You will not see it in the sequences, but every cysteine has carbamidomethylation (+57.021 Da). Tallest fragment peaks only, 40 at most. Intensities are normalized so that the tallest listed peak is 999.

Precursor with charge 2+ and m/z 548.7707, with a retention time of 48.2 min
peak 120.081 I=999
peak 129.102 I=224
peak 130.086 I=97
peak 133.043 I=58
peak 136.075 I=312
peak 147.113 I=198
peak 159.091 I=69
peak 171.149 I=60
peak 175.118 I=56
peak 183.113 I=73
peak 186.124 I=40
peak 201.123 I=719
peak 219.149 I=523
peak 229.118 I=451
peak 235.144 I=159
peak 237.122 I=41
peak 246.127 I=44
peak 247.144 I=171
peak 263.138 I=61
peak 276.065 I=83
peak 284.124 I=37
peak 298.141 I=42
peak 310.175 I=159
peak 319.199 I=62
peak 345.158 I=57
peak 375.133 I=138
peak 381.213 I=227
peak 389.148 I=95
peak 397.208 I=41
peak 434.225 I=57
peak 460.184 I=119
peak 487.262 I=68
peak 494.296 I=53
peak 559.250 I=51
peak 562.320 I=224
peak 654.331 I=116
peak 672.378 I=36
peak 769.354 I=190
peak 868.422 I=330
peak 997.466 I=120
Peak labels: a2+ 201.123; b2+ 229.118; y7+ 868.422; imm Y 136.075; y3+ 381.213; y1-H2O+ 129.102; y1+ 147.113; y6+ 769.354; y2+ 310.175; internal VDC 375.133; y8+ 997.466; internal DCIA 460.184; y5+ 654.331; y1-NH3+ 130.086; internal DCI 389.148; internal DC 276.065; imm C(cam) 133.043; internal CIA 345.158; y4+ 494.296
Call: VEVDCIAYK
Match confidence: confident
Competing matches: none in contention
Chemical formula: C48H77N11O16S
Monoisotopic mass: 1095.5270 Da
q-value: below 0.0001
Order not shown by the fragments: none

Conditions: The sample analysed here came from Cupriavidus metallidurans CH34. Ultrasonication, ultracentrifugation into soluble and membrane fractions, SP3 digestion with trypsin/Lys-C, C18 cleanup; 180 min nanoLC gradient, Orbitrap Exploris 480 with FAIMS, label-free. The sample: medium: Tris-buffered mineral salt medium with sodium gluconate. Digest: trypsin. Run on Orbitrap Exploris 480, fragmented with HCD.